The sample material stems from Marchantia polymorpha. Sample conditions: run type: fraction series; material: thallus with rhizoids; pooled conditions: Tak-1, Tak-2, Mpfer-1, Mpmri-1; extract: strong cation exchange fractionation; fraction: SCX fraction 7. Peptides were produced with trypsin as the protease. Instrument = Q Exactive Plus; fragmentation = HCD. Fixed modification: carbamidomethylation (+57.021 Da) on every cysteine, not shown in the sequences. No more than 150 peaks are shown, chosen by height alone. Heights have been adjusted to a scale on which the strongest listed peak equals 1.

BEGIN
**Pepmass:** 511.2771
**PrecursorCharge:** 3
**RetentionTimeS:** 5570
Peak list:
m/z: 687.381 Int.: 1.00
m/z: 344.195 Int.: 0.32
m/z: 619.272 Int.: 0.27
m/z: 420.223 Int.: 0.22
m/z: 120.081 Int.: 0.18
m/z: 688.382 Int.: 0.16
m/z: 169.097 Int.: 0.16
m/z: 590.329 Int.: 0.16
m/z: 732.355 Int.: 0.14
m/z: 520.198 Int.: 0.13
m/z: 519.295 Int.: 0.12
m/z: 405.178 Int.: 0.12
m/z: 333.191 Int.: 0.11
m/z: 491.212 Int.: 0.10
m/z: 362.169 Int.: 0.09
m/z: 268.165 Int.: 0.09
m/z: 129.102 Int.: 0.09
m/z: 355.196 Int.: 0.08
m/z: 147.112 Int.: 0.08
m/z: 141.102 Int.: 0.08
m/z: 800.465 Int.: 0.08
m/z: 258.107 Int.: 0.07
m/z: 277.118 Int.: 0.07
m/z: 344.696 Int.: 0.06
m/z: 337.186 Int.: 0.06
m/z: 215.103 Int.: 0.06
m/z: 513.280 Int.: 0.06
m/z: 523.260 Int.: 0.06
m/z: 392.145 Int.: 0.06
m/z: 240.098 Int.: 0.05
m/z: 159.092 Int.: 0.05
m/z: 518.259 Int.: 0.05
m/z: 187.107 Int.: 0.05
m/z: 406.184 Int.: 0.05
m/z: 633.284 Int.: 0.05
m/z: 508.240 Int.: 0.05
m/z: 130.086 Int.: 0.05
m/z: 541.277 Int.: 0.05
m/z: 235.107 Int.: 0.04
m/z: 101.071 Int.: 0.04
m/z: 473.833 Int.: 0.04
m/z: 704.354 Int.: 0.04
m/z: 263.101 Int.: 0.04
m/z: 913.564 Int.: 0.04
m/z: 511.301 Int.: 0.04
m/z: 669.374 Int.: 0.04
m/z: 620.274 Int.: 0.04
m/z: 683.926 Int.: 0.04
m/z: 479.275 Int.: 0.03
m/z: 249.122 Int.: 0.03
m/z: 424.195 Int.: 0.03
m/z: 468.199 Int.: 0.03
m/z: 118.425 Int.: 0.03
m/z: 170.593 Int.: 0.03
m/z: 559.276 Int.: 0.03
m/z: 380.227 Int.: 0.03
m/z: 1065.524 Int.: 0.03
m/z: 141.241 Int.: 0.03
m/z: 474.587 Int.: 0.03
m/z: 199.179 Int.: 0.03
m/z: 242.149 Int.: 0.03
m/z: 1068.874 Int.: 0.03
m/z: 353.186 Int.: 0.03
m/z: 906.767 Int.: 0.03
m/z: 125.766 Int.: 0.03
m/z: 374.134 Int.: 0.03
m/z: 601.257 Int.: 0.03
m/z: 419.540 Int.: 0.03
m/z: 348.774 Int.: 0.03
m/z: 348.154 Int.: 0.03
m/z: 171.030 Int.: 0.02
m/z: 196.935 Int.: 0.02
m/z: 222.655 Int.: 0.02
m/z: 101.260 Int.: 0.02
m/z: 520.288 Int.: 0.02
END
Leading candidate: VDFEQILPAVSWK 99%
Calculated mass: 1530.8082 Da; Error: +0.8 ppm; Intensity explained: 79%; Backbone bonds with an ion: 11 of 12; Observed mass: 1530.809 Da; Residues whose order the peaks leave open: V1-D2
Peaks accounted for:
- Imm-Q, 101.071
- Imm-F, 120.081
- y_1-H2O, 129.102
- y_1-NH3, 130.086
- int(PA-CO), 141.102
- y_1, 147.112
- Imm-W, 159.092
- int(PA), 169.097
- a_2, 187.107
- b_2, 215.103
- int(DF-CO), 235.107
- int(EQ-H2O), 240.098
- int(QI), 242.149
- int(FE-CO), 249.122
- int(EQ), 258.107
- int(DF), 263.101
- int(PAV), 268.165
- int(FE), 277.118
- y_2, 333.191
- y_6(2+), 344.195
- y_6(2+) M+1, 344.696
- int(PAVS), 355.196
- b_3, 362.169
- int(DFE-H2O), 374.134
- int(DFE), 392.145
- int(FEQ), 405.178
- int(FEQ) M+1, 406.184
- y_3, 420.223
- b_4, 491.212
- int(FEQI), 518.259
- y_4, 519.295
- int(PAVSW), 541.277
- y_5, 590.329
- b_5-H2O, 601.257
- b_5, 619.272
- b_5 M+1, 620.274
- y_6-H2O, 669.374
- y_6, 687.381
- y_6 M+1, 688.382
- b_6, 732.355
- y_7, 800.465